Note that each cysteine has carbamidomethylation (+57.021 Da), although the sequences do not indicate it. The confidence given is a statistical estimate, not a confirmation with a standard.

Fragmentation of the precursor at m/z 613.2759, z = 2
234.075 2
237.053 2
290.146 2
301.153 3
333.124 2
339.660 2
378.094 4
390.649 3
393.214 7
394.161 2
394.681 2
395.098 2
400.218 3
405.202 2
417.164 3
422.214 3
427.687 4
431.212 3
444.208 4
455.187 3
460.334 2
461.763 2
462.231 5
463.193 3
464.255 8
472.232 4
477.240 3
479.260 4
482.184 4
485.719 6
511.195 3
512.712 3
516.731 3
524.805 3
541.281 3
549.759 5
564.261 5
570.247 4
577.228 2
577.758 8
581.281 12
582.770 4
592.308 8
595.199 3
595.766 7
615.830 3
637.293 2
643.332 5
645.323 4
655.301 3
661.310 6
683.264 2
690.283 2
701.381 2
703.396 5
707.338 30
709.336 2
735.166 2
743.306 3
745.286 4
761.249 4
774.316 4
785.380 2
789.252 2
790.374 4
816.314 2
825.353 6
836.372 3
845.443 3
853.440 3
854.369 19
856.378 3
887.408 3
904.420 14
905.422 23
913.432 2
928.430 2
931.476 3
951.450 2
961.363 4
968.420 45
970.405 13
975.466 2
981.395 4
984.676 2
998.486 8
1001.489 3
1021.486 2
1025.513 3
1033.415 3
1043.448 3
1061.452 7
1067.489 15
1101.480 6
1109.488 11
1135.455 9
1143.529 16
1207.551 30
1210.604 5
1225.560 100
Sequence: ASVNM[Oxidation]DQAM[Oxidation]VK
Confidence: 99%
Chemical formula: C48H84N14O19S2 | Bond coverage: 8 of 10 | Protein match: Disks large-associated protein 1 (Dlgap1, Q9D415) | Taxon: Mus musculus
Peak labels:
393.214 y3+
464.255 y4+
592.308 y5+
707.338 y6+
854.369 y7+
427.687 y7++
968.420 y8+
1067.489 y9+
577.758 y10++
643.332 y6-CH4SO+
790.374 y7-CH4SO+
836.372 y7-H2O+
570.247 b6-CH4SO+
745.286 b7-NH3+
816.314 b8-NH3+
581.281 parent-CH4SO++

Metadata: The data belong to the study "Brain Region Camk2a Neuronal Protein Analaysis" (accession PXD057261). organism=Mus musculus. The sample: extract: BONCAT-labelled protein enrichment (DBCO beads). Proteolysis: trypsin. Instrument: timsTOF Pro.